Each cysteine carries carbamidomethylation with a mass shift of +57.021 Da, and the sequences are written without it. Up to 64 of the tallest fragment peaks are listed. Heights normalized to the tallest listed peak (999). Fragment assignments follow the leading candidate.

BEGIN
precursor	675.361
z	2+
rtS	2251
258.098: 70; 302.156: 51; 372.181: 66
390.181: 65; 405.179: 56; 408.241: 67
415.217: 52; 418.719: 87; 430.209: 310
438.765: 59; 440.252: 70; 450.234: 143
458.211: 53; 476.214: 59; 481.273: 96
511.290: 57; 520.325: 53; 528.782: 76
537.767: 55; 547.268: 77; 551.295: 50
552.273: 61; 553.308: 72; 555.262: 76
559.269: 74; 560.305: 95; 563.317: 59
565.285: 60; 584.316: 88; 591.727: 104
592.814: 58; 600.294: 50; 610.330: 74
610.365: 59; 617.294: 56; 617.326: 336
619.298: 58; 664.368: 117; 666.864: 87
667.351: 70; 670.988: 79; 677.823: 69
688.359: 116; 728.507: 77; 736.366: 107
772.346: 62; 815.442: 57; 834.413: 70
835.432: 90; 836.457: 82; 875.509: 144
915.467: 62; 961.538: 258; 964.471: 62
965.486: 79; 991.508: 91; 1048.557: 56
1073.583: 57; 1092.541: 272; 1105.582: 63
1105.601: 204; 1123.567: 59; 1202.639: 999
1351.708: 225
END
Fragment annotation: 450.234 (y(4)), 551.295 (y(5)), 664.368 (y(6)), 961.538 (y(9)), 481.273 (y(9)^2), 1048.557 (y(10)), 1105.601 (y(11)), 553.308 (y(11)^2), 1202.639 (y(12)), 302.156 (b(3)), 476.214 (b(5)), 592.814 (y(12)-H2O^2), 458.211 (b(5)-H2O), 555.262 (b(6)-H2O), 405.179 (internal TTAM)
Best match: FPGSSPILTTAMK, probability 99%
Molecular formula: C61H100N14O18S
Calculated monoisotopic mass: 1348.7061 Da
Intensity explained: 35%
Backbone bonds with an ion: 8 of 12
Protein match: Carbamoyl phosphate synthase large chain (carB, Q57C24)
Protein positions: 420-432
Protein's organism: Brucella abortus

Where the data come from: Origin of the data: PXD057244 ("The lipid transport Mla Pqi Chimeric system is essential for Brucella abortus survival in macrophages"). Sample: Brucella abortus. Experimental condition: material: cell lysate; extract: Strep-tag affinity pull-down of MpcA (MagStrep XT beads). Proteins were digested with trypsin. Note that the instrument was timsTOF Pro.